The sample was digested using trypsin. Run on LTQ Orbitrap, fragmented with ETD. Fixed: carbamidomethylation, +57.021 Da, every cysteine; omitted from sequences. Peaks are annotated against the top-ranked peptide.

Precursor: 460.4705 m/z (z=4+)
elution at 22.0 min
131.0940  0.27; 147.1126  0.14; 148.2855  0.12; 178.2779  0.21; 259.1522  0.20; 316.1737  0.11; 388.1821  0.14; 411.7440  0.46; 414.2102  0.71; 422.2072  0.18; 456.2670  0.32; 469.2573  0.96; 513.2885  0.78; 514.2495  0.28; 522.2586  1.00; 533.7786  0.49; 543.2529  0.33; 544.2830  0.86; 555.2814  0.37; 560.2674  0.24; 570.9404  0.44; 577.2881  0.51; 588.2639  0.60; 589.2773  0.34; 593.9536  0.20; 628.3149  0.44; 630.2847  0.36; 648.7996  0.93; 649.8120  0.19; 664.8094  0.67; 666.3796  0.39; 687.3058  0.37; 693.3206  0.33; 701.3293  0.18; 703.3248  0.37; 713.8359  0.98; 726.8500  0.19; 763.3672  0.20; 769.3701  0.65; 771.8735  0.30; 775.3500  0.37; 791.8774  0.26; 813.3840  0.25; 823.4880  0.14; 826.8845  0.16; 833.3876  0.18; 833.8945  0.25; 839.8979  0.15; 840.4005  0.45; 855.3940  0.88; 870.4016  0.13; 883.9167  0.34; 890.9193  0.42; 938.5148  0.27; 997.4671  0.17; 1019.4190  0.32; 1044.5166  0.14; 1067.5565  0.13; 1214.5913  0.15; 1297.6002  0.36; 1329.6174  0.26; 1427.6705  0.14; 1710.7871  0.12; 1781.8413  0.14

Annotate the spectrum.
z1 at 131.0940; y1 at 147.1126; c4 at 388.1821; z4 at 414.2102; z8++ at 422.2072; z10++ at 514.2495; z5 at 543.2529; c5 at 544.2830; z16+++ at 560.2674; c11++ at 577.2881; z17+++ at 589.2773; z6 at 630.2847; z13++ at 648.7996; z7 at 687.3058; y7 at 703.3248; c14++ at 713.8359; z14++ at 726.8500; c8 at 813.3840; c16++ at 826.8845; z16++ at 839.8979; c17++ at 855.3940; c10 at 997.4671; z13+H at 1297.6002; y17 at 1781.8413

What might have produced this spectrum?
GSEPRDPGSPRGSEEPGK [99%]

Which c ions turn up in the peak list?
c4, c5, c8, c10, c11, c14, c16 and c17.